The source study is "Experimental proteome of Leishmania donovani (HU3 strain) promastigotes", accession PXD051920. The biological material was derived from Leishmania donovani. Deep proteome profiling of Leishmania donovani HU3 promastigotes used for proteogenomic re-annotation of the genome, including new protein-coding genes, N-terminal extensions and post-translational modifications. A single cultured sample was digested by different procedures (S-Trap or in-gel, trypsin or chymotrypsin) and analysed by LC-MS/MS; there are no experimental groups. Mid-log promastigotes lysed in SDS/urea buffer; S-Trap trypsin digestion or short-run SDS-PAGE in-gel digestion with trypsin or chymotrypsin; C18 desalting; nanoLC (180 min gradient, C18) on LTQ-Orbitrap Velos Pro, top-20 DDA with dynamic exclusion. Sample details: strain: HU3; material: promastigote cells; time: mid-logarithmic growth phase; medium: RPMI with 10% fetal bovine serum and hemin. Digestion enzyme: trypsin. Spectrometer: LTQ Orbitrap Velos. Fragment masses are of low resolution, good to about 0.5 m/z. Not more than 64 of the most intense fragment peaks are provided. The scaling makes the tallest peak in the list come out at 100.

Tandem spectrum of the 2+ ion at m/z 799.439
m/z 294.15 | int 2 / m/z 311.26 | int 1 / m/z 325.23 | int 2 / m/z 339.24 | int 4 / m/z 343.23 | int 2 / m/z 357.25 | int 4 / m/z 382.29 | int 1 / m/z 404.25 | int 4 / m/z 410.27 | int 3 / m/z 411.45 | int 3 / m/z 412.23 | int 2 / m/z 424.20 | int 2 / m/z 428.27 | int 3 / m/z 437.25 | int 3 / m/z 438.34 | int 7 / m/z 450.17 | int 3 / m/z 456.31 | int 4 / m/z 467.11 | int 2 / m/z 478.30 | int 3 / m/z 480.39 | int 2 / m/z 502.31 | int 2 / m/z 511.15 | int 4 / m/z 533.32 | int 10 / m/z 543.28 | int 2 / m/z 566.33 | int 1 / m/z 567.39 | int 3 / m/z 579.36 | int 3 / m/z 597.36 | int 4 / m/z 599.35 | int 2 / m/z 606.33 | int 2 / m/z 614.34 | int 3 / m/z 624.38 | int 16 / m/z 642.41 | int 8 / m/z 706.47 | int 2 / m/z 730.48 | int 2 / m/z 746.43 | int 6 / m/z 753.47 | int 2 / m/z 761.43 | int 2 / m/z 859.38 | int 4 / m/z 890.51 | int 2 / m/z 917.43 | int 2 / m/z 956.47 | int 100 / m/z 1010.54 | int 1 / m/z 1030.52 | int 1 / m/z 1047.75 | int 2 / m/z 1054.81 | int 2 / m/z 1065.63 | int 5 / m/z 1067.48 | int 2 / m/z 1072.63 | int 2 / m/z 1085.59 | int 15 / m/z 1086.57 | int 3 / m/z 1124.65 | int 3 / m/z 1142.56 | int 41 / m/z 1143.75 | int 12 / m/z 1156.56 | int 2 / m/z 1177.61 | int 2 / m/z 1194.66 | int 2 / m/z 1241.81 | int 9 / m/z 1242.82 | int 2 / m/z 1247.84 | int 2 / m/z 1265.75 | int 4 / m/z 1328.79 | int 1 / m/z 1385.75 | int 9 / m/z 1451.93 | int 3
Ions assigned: 404.25 y3 +AWK | 533.32 y4 +E | 746.43 y6 +NV | 859.38 y7 +I | 956.47 y8 +P | 1085.59 y9 +E | 1142.56 y10 +G | 1241.81 y11 +V | 1385.75 y13 +GS | 357.25 b4 | 456.31 b5 +V | 642.41 b7 +GE | 1065.63 b11 | 1194.66 b12 +E | 1265.75 b13 +A | 1451.93 b14 +W | 1124.65 y10-H2O | 339.24 b4-H2O | 438.34 b5-H2O | 624.38 b7-H2O | 1247.84 b13-H2O | 428.27 a5 | 1086.57 y9 13C | 1143.75 y10 13C | 1242.82 y11 13C
Best match: VLGSVGEPINVEAWK (99%)
Calculated monoisotopic mass: 1596.8512 Da
Intensity explained: 77%
Bond coverage: 11 of 14